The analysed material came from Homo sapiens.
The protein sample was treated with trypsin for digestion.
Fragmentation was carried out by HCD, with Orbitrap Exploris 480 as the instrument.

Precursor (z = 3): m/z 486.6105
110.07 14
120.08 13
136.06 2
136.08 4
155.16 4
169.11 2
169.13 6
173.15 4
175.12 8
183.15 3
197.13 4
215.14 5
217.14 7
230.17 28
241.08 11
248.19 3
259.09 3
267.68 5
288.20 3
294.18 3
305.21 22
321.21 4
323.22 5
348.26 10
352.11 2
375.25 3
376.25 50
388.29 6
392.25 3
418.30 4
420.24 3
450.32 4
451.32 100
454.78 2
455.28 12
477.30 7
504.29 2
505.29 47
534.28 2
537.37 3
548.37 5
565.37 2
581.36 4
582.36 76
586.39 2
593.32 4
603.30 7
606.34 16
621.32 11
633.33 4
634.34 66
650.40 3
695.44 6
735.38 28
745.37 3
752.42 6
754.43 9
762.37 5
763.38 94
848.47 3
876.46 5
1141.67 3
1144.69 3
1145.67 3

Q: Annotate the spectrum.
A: 451.32 [y1] | 582.36 [y2] | 695.44 [y3] | 376.25 [b1] | 505.29 [b2] | 634.34 [b3] | 763.38 [b4] | 876.46 [b5] | 745.37 [b4-H2O] | 348.26 [a1] | 477.30 [a2] | 606.34 [a3] | 735.38 [a4] | 848.47 [a5] | 241.08 [EE-H2O internal] | 259.09 [EE internal] | 305.21 [cleaved tag]

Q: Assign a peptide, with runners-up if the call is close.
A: [TMTpro]-AEEEIMK[TMTpro] - 0.99

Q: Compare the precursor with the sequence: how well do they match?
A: Theoretical m/z 486.6104; mass error +0.3 ppm.